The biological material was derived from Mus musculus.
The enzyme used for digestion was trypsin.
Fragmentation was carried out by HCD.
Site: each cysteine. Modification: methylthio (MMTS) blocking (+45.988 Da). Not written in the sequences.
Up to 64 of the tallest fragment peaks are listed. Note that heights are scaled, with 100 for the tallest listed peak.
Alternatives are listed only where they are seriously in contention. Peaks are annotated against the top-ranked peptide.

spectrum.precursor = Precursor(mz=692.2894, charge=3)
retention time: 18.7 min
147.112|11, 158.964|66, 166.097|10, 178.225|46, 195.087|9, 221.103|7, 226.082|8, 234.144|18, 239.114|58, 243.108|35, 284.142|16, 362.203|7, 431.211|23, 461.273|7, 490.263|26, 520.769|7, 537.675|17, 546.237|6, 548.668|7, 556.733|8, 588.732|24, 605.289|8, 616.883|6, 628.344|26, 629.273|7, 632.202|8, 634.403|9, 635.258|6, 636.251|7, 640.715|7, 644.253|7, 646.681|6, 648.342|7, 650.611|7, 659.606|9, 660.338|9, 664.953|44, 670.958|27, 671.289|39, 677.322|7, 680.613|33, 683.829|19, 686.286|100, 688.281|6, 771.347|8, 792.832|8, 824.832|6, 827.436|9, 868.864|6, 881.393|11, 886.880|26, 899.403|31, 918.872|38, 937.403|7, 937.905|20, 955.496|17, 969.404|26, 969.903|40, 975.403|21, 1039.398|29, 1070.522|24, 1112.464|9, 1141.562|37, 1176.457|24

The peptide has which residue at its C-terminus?
K, lysine.

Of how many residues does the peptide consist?
Residues: 20.

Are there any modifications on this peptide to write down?
Yes, the peptide has oxidation on M12.

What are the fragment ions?
- 147.112: y1
- 221.103: b2-H2O
- 239.114: b2
- 490.263: y5
- 556.733: y11-CH4SO^2
- 588.732: y11^2
- 605.289: y6
- 629.273: b6
- 644.253: y12-NH3^2
- 670.958: precursor-CH4SO^3
- 671.289: precursor-CH4SO^3 isotope
- 686.286: precursor-H2O^3
- 688.281: y13^2
- 771.347: b8
- 824.832: y16^2
- 881.393: b9-H2O
- 886.880: y18-CH4SO^2
- 899.403: b9
- 918.872: y18^2
- 937.403: y19-CH4SO^2
- 969.404: y19^2
- 969.903: y19^2 isotope
- 975.403: y10-CH4SO
- 1039.398: y10
- 1112.464: y11-CH4SO
- 1176.457: y11

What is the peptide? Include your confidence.
- HTSTAMAAQHGM(ox)DDDGTGQK	99%

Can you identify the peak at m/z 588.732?
The annotation at m/z 588.732 is y11^2, which stands for the last 11 residues (HGMDDDGTGQK), charge 2+.